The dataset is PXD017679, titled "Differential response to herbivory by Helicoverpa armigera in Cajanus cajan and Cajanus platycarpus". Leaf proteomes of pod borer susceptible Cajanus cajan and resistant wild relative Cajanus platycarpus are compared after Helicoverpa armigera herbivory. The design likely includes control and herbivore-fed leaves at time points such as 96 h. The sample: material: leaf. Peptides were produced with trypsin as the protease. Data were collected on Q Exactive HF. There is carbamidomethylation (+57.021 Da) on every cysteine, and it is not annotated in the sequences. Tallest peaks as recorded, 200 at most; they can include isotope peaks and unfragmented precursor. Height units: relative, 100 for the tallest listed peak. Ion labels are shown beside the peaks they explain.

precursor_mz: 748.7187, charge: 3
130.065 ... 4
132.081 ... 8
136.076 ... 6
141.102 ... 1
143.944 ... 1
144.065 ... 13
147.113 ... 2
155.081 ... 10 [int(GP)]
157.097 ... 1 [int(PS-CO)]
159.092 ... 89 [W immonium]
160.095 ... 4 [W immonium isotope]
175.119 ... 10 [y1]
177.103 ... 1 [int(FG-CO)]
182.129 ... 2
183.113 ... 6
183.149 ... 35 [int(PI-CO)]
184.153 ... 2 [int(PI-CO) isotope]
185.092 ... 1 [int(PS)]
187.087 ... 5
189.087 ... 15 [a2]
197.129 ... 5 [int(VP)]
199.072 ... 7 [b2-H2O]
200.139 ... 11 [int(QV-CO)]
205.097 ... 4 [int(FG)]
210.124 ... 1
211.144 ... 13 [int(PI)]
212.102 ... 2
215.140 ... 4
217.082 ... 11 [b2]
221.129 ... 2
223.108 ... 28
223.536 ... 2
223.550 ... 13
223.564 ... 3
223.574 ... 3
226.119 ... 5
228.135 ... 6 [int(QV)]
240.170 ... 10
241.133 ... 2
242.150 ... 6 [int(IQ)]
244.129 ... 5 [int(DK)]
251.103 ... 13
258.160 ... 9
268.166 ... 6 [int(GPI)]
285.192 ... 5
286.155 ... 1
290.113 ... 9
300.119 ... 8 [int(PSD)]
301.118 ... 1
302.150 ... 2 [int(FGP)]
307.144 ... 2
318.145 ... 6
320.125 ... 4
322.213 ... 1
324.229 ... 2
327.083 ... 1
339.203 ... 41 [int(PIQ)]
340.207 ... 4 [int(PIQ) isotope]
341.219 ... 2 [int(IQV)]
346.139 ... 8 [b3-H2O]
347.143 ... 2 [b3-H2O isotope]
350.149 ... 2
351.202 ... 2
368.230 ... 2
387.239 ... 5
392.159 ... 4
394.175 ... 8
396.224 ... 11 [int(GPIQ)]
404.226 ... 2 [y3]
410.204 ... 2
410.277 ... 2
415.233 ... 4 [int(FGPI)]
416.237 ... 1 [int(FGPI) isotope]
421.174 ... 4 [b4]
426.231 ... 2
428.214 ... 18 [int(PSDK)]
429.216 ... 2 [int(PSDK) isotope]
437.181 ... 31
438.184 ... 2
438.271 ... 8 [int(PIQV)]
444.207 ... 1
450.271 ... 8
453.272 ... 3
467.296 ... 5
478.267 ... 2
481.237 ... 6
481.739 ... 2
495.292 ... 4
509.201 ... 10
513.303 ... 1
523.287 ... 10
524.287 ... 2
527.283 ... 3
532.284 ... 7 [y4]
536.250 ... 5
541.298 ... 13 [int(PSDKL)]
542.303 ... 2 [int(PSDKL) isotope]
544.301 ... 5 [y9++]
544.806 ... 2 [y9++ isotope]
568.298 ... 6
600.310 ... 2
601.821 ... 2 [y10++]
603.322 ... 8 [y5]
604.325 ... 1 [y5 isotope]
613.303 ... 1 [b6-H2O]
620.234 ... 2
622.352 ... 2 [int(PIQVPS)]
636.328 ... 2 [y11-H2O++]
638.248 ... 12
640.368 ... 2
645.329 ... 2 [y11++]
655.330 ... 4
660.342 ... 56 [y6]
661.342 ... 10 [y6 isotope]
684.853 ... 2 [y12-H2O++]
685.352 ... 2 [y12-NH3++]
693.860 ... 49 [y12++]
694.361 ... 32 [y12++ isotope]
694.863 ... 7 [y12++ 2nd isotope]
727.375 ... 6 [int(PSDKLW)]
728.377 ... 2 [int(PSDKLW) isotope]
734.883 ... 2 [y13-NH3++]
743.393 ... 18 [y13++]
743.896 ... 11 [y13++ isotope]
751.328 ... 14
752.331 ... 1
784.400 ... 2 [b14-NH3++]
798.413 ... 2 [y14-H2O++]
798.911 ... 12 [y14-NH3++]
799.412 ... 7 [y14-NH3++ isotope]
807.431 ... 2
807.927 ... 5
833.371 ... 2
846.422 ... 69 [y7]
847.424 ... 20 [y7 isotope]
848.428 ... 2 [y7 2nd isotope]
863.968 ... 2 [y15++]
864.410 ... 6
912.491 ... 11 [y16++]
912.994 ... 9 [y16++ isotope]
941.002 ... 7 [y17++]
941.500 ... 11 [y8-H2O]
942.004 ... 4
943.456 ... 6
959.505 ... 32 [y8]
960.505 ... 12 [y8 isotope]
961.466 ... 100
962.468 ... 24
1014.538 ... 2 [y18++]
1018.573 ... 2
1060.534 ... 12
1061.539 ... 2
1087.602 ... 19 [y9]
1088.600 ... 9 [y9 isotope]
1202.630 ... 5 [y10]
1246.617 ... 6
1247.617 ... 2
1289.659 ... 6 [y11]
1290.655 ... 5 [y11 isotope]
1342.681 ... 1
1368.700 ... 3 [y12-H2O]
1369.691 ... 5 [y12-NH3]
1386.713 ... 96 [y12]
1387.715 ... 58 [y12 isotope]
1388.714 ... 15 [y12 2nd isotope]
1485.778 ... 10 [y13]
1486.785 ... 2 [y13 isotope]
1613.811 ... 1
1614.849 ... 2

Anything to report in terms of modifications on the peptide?
Negative.

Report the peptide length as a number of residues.
A total of 20 residues.

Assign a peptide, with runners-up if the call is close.
1) DTFGPIQVPSDKLWGAQTQR	almost certain

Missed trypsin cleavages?
1 missed, following K12.

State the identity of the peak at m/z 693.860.
The peak at m/z 693.860 is the ion y12++, which here means the last 12 residues (PSDKLWGAQTQR), charge 2+.